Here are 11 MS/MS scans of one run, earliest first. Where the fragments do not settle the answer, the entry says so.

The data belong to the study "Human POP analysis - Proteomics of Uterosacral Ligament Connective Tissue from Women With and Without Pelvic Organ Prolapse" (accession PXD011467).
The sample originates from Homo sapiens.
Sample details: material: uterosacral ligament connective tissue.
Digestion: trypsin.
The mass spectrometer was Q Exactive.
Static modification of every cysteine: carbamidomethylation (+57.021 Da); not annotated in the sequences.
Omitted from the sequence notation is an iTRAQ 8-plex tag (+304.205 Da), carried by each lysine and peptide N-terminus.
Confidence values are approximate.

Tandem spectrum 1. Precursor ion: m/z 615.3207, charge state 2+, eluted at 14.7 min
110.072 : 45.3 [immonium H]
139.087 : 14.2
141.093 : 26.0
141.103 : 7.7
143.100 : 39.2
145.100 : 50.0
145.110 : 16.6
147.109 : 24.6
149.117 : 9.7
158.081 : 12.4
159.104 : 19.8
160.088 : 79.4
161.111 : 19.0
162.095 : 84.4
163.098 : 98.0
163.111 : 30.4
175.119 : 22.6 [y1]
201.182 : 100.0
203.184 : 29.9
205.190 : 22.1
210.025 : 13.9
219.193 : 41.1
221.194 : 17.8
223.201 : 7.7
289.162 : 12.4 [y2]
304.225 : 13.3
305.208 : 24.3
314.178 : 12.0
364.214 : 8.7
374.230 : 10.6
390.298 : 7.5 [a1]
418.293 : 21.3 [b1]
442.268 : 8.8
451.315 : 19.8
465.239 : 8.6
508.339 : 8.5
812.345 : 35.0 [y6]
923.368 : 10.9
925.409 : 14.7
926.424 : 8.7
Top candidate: LPCHENR
How sure: 90%
Elemental formula: C44[13C]7H84N17[15N]O15S
Precursor error: -1.7 ppm
Protein match: Isoform C of Fibulin-1 (FBLN1, P23142-4)

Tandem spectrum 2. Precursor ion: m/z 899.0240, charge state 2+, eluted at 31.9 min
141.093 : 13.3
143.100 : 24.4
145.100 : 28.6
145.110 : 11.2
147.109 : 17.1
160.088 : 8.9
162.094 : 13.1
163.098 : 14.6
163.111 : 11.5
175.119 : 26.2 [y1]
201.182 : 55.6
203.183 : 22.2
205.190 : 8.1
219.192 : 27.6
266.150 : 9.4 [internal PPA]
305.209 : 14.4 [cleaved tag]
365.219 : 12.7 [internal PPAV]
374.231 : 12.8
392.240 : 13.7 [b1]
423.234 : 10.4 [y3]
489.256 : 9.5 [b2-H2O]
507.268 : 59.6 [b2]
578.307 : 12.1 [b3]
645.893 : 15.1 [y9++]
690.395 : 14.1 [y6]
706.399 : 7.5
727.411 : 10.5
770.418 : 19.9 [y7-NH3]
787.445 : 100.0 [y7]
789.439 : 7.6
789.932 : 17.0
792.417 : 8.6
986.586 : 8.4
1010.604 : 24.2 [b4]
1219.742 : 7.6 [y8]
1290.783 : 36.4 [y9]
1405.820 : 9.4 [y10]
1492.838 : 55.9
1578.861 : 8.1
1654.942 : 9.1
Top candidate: SDAKPPAVFTR
How sure: 99%
Elemental formula: C67[13C]14H133N21[15N]2O22
Precursor error: -4.0 ppm
Protein match: Chymase (CMA1, P23946)

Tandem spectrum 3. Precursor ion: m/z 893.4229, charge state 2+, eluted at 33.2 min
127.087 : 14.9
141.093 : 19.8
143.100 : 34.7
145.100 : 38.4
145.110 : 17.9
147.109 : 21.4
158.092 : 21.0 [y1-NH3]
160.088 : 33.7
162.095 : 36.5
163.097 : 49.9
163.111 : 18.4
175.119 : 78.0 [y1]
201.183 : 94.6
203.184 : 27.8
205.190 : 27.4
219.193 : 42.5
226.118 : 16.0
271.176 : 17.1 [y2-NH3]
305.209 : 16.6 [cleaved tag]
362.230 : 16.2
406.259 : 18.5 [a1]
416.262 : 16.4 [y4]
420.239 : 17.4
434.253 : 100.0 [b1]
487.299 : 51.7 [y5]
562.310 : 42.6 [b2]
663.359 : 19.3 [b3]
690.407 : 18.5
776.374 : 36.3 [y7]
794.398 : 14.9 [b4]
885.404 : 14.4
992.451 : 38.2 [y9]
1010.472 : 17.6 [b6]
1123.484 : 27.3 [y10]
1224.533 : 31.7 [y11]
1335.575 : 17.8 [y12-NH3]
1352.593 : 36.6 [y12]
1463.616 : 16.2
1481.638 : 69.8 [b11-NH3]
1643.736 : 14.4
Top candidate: EQTMSECEAGALR
How sure: 99%
Elemental formula: C64[13C]7H120N21[15N]O27S2
Precursor error: -1.5 ppm
Protein match: Complement component C7 (C7, P10643)

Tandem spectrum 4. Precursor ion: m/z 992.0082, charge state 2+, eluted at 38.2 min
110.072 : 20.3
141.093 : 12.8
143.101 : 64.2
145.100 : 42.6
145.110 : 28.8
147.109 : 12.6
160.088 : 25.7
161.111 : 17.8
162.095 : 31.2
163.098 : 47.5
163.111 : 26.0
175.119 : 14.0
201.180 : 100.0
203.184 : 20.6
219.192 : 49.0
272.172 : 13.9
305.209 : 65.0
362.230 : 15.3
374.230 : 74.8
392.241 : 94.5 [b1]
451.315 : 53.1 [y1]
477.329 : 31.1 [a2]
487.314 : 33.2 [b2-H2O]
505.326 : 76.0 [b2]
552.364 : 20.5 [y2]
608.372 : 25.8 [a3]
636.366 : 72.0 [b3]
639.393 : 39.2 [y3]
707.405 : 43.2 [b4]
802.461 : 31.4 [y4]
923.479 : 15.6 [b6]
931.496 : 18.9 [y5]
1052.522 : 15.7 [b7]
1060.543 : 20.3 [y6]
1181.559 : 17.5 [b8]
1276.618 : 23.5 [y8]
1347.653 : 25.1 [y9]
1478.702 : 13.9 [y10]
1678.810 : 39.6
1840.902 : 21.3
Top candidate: SLMASEEEYSTK
How sure: 99%
Elemental formula: C71[13C]14H139N19[15N]2O30S
Precursor error: -5.5 ppm

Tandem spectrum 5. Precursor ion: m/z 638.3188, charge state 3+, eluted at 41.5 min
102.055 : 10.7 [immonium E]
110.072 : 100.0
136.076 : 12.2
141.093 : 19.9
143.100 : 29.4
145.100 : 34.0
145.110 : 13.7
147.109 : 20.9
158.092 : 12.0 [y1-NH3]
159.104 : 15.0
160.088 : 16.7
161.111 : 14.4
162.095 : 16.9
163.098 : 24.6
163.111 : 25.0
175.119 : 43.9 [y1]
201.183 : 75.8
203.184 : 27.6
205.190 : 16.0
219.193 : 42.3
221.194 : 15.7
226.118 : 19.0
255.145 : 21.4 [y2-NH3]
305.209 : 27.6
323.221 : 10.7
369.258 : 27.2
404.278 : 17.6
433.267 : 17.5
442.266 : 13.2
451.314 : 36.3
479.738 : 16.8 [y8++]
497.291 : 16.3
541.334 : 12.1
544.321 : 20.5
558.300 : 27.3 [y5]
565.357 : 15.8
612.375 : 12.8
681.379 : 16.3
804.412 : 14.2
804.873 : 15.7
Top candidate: MGSIFDREDQASPR
How sure: 60%

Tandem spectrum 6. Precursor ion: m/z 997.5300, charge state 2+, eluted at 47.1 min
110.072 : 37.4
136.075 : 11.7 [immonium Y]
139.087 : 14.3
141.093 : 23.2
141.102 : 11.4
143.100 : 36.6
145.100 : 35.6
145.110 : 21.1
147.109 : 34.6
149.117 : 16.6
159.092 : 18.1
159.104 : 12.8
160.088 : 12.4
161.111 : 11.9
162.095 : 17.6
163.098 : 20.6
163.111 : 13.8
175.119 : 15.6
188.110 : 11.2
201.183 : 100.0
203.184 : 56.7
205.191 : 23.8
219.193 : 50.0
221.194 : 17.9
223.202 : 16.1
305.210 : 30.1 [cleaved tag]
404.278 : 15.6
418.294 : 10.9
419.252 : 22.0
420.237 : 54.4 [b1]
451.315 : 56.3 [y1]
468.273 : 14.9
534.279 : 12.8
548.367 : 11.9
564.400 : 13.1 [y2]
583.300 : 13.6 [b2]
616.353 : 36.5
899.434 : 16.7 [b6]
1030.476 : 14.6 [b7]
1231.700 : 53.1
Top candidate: DYTSGAMLTGELK
How sure: 90%
Elemental formula: C73[13C]14H144N20[15N]2O28S
Precursor error: -9.9 ppm
Protein match: Tryptophan--tRNA ligase, cytoplasmic (WARS1, P23381)

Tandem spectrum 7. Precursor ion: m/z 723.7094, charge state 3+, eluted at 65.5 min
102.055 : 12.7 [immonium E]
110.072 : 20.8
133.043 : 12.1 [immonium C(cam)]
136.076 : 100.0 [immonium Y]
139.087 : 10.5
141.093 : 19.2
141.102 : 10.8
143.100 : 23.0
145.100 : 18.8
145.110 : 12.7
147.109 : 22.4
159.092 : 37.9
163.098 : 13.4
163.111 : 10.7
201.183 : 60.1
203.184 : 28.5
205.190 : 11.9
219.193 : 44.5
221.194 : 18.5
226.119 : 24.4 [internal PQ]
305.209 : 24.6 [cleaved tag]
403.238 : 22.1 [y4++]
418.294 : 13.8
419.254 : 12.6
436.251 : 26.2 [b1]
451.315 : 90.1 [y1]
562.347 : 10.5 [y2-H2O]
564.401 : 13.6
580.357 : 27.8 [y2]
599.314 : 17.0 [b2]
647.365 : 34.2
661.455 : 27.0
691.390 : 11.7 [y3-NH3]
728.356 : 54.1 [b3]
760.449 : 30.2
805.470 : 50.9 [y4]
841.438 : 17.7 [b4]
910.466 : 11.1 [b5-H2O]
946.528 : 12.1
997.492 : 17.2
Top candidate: MYELSCYLPQEK
How sure: 99%
Elemental formula: C83[13C]14H153N21[15N]2O28S2
Precursor error: -2.0 ppm
Protein match: Myoferlin (MYOF, Q9NZM1)

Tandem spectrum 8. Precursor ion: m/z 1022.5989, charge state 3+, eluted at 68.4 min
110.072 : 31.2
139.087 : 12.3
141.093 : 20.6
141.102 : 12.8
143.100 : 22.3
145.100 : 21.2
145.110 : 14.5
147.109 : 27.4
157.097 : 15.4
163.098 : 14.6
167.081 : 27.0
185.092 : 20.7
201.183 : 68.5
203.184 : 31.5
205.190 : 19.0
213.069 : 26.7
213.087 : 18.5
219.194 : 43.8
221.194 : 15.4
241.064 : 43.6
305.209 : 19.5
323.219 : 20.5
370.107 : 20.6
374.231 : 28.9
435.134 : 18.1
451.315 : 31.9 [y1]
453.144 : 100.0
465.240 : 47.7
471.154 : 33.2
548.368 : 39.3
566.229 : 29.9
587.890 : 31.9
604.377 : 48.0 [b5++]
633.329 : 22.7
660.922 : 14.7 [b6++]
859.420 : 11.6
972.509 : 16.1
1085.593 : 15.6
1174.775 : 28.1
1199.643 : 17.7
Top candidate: KLELDILPLQEANAELSEK
How sure: 60%
Close rivals: KSLNTGIITVQNYGSHVPPK (confidence 5%)
Another sequence also explains some of the peaks.
Likely also present: CPAPELLGGPSVFLFPPKPK (3+), giving y2 548.368, b3 633.329, b6 972.509, b7 1085.593, y5 1174.775, b9 1199.643

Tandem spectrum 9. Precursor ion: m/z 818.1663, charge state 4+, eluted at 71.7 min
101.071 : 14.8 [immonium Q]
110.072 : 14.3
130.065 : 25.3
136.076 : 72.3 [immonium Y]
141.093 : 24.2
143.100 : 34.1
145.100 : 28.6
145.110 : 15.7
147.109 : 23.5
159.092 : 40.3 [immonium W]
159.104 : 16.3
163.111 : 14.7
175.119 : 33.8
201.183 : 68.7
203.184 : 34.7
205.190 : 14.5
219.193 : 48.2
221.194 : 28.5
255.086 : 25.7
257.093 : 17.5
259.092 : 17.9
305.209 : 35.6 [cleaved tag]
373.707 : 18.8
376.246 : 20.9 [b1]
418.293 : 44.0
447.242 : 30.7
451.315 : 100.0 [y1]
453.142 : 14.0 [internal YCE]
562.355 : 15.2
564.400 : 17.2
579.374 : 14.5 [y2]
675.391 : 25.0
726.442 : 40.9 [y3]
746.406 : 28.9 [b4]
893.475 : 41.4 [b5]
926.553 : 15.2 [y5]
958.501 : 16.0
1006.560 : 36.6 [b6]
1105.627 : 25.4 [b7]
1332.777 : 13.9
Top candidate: ANQQFLVYCEIDGSGNGWTVFQK
How sure: 90%
Elemental formula: C133[13C]14H221N37[15N]2O43S
Precursor error: -2.3 ppm
Protein match: Fibrinogen gamma chain (FGG, P02679)

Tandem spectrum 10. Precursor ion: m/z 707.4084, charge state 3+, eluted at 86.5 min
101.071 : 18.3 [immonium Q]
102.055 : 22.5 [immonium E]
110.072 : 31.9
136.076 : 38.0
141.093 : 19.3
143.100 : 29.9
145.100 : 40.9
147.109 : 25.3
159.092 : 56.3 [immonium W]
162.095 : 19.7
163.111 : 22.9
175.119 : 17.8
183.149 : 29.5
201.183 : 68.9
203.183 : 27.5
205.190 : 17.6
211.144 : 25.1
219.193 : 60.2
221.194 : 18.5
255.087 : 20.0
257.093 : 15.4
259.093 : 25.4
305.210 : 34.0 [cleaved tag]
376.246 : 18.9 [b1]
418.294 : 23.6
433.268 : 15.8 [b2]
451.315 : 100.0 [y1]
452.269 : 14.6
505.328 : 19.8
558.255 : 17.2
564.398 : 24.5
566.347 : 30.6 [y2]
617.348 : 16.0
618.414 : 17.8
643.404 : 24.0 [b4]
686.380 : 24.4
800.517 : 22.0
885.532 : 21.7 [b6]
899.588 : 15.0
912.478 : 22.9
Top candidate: AGPILELEQWIDK
How sure: 99%
Elemental formula: C84[13C]14H158N22[15N]2O27
Precursor error: -4.9 ppm
Protein match: Corrinoid adenosyltransferase MMAB (MMAB, Q96EY8)

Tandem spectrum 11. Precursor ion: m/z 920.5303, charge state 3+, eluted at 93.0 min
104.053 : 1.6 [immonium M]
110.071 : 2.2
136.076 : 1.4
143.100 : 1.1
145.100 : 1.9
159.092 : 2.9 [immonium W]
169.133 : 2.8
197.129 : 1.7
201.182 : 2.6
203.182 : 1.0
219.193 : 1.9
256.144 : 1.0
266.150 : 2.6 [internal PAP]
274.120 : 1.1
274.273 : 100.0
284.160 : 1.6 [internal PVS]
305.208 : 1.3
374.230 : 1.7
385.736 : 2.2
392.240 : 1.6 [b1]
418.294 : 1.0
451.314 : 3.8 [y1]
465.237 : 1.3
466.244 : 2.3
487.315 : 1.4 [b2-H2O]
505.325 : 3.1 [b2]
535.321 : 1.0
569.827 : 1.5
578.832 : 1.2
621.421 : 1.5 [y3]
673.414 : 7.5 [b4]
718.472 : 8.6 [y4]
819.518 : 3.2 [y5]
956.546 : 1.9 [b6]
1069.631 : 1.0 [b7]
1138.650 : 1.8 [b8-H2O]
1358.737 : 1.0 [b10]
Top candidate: SLPAPWLSMAPVSWITPGLK
How sure: 99%
Elemental formula: C117[13C]14H207N29[15N]2O31S
Precursor error: -0.5 ppm
Protein match: Alpha-1B-glycoprotein (A1BG, P04217)